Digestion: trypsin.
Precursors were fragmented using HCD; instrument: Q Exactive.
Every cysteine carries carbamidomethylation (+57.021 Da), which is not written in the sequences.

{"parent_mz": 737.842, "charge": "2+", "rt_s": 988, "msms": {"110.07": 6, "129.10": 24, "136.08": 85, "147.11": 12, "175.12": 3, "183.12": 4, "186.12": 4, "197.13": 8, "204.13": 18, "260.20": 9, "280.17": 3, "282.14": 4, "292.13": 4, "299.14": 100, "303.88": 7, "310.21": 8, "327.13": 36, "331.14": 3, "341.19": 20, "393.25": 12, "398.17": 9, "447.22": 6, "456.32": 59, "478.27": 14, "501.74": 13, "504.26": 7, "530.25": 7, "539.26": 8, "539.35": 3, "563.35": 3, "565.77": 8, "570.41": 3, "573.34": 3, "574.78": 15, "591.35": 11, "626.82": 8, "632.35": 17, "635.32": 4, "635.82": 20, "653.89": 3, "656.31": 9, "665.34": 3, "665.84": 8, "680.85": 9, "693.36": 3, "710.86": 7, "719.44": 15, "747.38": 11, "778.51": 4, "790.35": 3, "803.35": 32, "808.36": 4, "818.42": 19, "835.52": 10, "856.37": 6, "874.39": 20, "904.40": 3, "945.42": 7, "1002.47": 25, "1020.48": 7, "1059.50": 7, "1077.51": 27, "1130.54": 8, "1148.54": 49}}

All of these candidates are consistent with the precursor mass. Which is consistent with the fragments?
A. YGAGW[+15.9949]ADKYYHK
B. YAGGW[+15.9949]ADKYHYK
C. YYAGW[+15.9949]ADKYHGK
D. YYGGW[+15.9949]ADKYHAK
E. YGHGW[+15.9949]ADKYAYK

Option: C; peptide: YYAGW[+15.9949]ADKYHGK.

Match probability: 90%
Fragment assignments: 147.11 -> y1, 204.13 -> y2, 341.19 -> y3, 504.26 -> y4, 632.35 -> y5, 747.38 -> y6, 818.42 -> y7, 1020.48 -> y8, 1077.51 -> y9, 539.26 -> y9 2+, 1148.54 -> y10, 574.78 -> y10 2+, 656.31 -> y11 2+, 327.13 -> b2, 398.17 -> b3, 129.10 -> y1-H2O, 186.12 -> y2-H2O, 1002.47 -> y8-H2O, 501.74 -> y8-H2O 2+, 1059.50 -> y9-H2O, 530.25 -> y9-H2O 2+, 1130.54 -> y10-H2O, 565.77 -> y10-H2O 2+, 299.14 -> a2, 292.13 -> int(YAG), 331.14 -> int(AGW[+15.9949]), 110.07 -> immonium H, 136.08 -> immonium Y